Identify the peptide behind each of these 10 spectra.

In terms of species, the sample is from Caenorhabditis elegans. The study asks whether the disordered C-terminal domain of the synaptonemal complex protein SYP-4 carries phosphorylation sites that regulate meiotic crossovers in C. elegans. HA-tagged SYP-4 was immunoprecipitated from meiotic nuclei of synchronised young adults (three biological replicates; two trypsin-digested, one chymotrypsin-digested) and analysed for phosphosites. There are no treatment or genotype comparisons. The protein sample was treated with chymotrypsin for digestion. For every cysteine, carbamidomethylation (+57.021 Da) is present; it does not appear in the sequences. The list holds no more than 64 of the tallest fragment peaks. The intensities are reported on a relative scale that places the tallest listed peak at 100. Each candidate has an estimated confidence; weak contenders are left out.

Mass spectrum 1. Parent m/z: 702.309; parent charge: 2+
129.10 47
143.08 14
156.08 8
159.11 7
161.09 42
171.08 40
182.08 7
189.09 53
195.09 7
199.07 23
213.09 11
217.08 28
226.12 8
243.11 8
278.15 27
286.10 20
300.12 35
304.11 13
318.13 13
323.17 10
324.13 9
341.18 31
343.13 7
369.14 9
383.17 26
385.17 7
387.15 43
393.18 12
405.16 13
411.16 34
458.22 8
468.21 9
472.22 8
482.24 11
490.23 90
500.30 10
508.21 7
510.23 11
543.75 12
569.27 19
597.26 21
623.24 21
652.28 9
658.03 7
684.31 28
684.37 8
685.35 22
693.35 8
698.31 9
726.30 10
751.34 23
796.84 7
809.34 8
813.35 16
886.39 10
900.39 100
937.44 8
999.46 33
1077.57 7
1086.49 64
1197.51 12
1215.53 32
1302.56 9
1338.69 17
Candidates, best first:
#1 TSESVSEGHPDKM	high
Modified residues: none
Chemical formula: C56H90N16O24S
Calculated monoisotopic mass: 1402.6035 Da
Cleavages seen: 10 of 12
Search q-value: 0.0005
Peak labels: y8 at 900.39; y4 at 490.23; y10 at 1086.49; b2 at 189.09; b4-H2O at 387.15; a2 at 161.09; b2-H2O at 171.08; b3-H2O at 300.12; internal-SEGH at 411.16; y9 at 999.46; y11 at 1215.53; internal-PDK at 341.18; y6 at 684.31; internal-SE at 217.08; y2 at 278.15; internal-SE-H2O at 199.07; internal-SES-H2O at 286.10; y7 at 813.35; b4 at 405.16; internal-SES at 304.11; b3 at 318.13; y3 at 393.18; y10^2 at 543.75; y11-H2O at 1197.51; internal-PD at 213.09; internal-EGH at 324.13; y12 at 1302.56; y4-H2O at 472.22; internal-GH at 195.09

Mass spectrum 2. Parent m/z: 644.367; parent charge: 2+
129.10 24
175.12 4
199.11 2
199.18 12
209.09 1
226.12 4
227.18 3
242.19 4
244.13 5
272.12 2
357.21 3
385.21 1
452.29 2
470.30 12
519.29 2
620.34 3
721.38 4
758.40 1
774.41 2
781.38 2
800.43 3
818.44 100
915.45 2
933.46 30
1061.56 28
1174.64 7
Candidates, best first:
#1 LLKDPTTKSER	high
Modified residues: none
Chemical formula: C55H98N16O19
Calculated monoisotopic mass: 1286.7194 Da
Cleavages seen: 8 of 10
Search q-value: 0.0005
Peak labels: y7 at 818.44; y8 at 933.46; y9 at 1061.56; a2 at 199.18; b4 at 470.30; y10 at 1174.64; internal-KD at 244.13; internal-LK at 242.19; y6 at 721.38; y1 at 175.12; y5 at 620.34; y7-H2O at 800.43; internal-LKD at 357.21; b2 at 227.18; internal-PT at 199.11; y4 at 519.29; b4-H2O at 452.29; y8-H2O at 915.45

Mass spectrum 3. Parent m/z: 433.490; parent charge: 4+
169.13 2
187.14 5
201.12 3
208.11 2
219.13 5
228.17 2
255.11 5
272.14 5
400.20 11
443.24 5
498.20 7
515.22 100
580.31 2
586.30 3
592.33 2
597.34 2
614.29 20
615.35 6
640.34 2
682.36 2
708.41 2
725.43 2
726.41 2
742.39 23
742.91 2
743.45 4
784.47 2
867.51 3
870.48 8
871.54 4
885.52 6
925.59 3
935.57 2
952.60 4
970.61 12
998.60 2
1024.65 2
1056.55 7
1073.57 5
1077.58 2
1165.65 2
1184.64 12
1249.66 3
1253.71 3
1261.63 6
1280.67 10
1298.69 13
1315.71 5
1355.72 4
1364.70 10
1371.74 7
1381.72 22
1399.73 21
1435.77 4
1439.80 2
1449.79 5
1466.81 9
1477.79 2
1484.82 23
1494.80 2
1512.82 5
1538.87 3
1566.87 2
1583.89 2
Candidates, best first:
#1 DRQDVKKGEKNTIVT	high
Modified residues: none
Chemical formula: C72H127N23O26
Calculated monoisotopic mass: 1729.9323 Da
Cleavages seen: 11 of 14
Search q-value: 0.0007
Peak labels: b4 at 515.22; a13 at 1484.82; b6 at 742.39; b12-H2O at 1381.72; b12 at 1399.73; b5 at 614.29; b11 at 1298.69; b10 at 1184.64; b3 at 400.20; b11-H2O at 1280.67; b7 at 870.48; a12 at 1371.74; b9 at 1056.55; b4-NH3 at 498.20; y2 at 219.13; b13 at 1512.82; b2-NH3 at 255.11; b2 at 272.14; y2-H2O at 201.12; a5 at 586.30; internal-VK at 228.17; b13-H2O at 1494.80

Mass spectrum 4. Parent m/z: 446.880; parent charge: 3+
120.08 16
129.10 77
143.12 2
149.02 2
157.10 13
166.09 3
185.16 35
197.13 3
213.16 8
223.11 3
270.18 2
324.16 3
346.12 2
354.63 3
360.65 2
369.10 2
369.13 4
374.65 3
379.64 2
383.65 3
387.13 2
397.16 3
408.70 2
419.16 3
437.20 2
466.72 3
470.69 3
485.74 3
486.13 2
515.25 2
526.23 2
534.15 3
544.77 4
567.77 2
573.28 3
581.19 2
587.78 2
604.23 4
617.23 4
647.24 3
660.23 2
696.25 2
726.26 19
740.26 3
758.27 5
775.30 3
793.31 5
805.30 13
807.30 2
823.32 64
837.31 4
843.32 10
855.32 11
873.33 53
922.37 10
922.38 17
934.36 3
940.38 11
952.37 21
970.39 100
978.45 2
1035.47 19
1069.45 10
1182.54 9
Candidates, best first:
#1 GVLVPPELEGSGF + a calcium ion in place of two protons (+37.947 Da) (site open)	fairly high
Peak labels: y9 at 970.39; a2 at 129.10; y8 at 873.33; internal-VL-CO at 185.16; y9-H2O at 952.37; imm F at 120.08; b2 at 157.10; y8-H2O at 855.32; y10 at 1069.45; y11 at 1182.54; internal-VL at 213.16; y7-H2O at 758.27; internal-PPELE[Cation:Ca] at 604.23; y1 at 166.09; y6 at 647.24; y5 at 534.15; internal-VP at 197.13; internal-PPE at 324.16; y2 at 223.11; b3 at 270.18

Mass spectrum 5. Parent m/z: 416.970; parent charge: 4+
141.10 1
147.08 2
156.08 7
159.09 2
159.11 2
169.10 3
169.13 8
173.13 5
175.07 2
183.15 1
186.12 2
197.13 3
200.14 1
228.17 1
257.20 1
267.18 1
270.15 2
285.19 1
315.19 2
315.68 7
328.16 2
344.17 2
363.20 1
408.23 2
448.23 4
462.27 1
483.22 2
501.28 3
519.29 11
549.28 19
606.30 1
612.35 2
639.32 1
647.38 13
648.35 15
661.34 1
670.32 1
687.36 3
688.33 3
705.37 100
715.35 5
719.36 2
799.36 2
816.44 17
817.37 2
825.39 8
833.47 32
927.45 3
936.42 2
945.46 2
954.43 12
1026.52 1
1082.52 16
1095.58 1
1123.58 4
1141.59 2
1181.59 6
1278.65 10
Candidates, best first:
#1 VSSLPVKEGERPTEH	high
Modified residues: none
Chemical formula: C71H117N21O25
Calculated monoisotopic mass: 1663.8529 Da
Cleavages seen: 8 of 14
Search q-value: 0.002
Peak labels: y9 at 1082.52; y8 at 954.43; y11 at 1278.65; y7 at 825.39; y1 at 156.08; y10 at 1181.59; b2-H2O at 169.10; y12-H2O^2 at 687.36; y8-H2O at 936.42; y4 at 483.22; a2 at 159.11; y5 at 639.32

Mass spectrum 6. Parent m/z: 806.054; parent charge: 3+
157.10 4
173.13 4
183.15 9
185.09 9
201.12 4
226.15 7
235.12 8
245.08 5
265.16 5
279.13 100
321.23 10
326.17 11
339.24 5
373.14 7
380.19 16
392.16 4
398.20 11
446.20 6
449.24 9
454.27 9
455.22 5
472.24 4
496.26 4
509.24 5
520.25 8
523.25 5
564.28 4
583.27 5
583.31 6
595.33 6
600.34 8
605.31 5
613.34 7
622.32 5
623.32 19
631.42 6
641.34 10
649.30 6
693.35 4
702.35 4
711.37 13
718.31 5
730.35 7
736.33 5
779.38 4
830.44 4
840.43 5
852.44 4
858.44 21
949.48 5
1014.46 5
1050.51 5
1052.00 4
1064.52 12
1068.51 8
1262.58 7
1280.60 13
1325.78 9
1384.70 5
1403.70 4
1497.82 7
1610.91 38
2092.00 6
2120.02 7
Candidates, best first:
#1 KPIDEQFPDGKFPHGIDESPY	fairly high
Modified residues: none
Chemical formula: C111H158N26O35
Calculated monoisotopic mass: 2415.1383 Da
Cleavages seen: 8 of 20
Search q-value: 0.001
Peak labels: y2 at 279.13; b7 at 858.44; b6 at 711.37; internal-PDGK at 398.20; internal-PID at 326.17; b3-H2O at 321.23; b4 at 454.27; internal-PHGID at 520.25; internal-DEQ at 373.14; b2 at 226.15; b19-H2O at 2120.02; internal-PIDEQF at 730.35; internal-PHGIDE at 649.30; b5 at 583.31; b3 at 339.24; y9 at 1014.46; internal-PIDEQ at 583.27; b7-H2O at 840.43; internal-PIDE at 455.22; b12-H2O at 1384.70; a7 at 830.44

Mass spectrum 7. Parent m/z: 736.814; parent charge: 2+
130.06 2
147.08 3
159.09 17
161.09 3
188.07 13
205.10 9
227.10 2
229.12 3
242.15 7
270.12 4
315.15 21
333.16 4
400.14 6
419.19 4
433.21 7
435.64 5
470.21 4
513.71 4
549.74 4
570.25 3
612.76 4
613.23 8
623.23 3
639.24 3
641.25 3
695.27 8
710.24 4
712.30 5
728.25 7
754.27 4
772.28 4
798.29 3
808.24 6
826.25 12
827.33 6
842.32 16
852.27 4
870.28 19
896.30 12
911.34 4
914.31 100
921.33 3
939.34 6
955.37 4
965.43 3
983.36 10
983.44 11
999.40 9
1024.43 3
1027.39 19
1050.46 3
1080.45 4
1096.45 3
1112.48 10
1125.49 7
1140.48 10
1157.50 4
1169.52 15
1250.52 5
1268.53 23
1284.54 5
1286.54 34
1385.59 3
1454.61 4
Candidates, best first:
#1 STDTQLDDIIQW with a calcium ion in place of two protons (+37.947 Da) (unlocalised)	fairly high
Peak labels: b8 at 914.31; b11 at 1268.53; y2-H2O at 315.15; b9 at 1027.39; imm W at 159.09; y9 at 1169.52; b8-H2O at 896.30; b10 at 1140.48; a10 at 1112.48; a9 at 999.40; y1 at 205.10; y5-NH3 at 695.27; internal-QL at 242.15; y6 at 827.33; y10 at 1284.54; b11-H2O at 1250.52; y5 at 712.30; y2 at 333.16; y8-H2O at 1050.46; a2 at 161.09; internal-LD at 229.12; y11 at 1385.59

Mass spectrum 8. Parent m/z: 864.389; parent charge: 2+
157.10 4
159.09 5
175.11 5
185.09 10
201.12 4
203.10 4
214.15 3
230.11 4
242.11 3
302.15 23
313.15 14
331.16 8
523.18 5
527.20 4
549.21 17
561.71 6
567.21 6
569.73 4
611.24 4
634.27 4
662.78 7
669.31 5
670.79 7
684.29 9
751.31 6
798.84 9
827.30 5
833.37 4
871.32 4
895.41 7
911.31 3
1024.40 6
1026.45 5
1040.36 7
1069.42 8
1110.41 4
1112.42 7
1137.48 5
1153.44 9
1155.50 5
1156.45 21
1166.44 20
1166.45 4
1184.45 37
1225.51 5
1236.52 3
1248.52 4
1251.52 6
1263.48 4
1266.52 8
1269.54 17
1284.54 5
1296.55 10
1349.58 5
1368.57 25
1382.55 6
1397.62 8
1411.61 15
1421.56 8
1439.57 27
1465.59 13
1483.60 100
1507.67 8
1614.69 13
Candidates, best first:
#1 TTQIEEMPESIADLI plus a calcium ion in place of two protons (+37.947 Da), site not determined	fairly high
Peak labels: b13 at 1483.60; b10 at 1184.45; b12 at 1368.57; a10 at 1156.45; b10-H2O at 1166.44; b3-H2O at 313.15; b13-H2O at 1465.59; b2-H2O at 185.09; y12 at 1397.62; y11-H2O at 1266.52; b3 at 331.16; y13-H2O at 1507.67; y8 at 895.41; y10-H2O at 1137.48; y11 at 1284.54; y9 at 1026.45; a2 at 175.11; y10 at 1155.50; internal-SI at 201.12; internal-TQ at 230.11; b7 at 833.37; b2 at 203.10

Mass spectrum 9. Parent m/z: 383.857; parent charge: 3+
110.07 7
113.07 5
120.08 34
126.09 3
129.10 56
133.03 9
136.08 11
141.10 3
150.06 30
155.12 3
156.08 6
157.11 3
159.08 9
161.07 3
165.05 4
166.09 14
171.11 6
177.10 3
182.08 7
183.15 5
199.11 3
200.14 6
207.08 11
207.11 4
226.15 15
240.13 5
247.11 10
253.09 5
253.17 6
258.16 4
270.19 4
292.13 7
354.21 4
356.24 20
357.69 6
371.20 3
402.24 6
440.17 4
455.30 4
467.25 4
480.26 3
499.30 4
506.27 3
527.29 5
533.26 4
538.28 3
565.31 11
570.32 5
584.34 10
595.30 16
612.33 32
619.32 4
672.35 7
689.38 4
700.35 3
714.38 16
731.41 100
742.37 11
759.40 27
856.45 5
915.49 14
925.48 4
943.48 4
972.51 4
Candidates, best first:
#1 RGRGGAGFPSGM	fairly high
Modified residues: none
Chemical formula: C47H76N18O14S
Calculated monoisotopic mass: 1148.5509 Da
Cleavages seen: 5 of 11
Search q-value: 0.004
Peak labels: a8 at 731.41; imm F at 120.08; b7 at 612.33; y1 at 150.06; b8 at 759.40; b7-NH3 at 595.30; a10 at 915.49; b8-NH3 at 742.37; y2 at 207.08; a7 at 584.34; b9 at 856.45; b10-H2O at 925.48; b5-NH3 at 467.25; b10 at 943.48; b6-NH3 at 538.28; b8-H2O^2 at 371.20

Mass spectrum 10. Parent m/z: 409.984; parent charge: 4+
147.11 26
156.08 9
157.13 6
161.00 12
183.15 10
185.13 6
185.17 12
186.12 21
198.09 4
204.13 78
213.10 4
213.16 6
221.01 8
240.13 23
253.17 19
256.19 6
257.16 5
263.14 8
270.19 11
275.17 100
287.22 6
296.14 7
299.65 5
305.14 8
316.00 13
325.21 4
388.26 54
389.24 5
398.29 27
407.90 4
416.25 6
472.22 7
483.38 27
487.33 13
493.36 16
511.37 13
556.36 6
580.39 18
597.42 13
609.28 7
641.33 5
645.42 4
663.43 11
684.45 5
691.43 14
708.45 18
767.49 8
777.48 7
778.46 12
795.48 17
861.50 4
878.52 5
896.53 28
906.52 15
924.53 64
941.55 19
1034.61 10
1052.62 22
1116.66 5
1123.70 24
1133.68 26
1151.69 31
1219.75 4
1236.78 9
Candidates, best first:
#1 LRKIS[Phospho]QSEKVIAGK	fairly high
#2 LRKISQS[Phospho]EKVIAGK	very low
Modified residues: phosphorylation on S5
Chemical formula: C68H126N21O23P
Calculated monoisotopic mass: 1635.9073 Da
Cleavages seen: 9 of 13
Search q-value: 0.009
Peak labels under the best match: y3 at 275.17; y2 at 204.13; b8-H3PO4 at 924.53; y4 at 388.26; b10-H3PO4 at 1151.69; b3 at 398.29; a4 at 483.38; y1 at 147.11; b9-H3PO4 at 1052.62; y2-H2O at 186.12; b2-NH3 at 253.17; b5-H3PO4 at 580.39; b6-H3PO4 at 708.45; b7-H3PO4 at 795.48; b4-H2O at 493.36; b4 at 511.37; y5 at 487.33; internal-VI-CO at 185.17; b2 at 270.19; internal-VI at 213.16; internal-IA-CO at 157.13; y8^2 at 416.25; internal-IA at 185.13; b4^2 at 256.19; y3-H2O at 257.16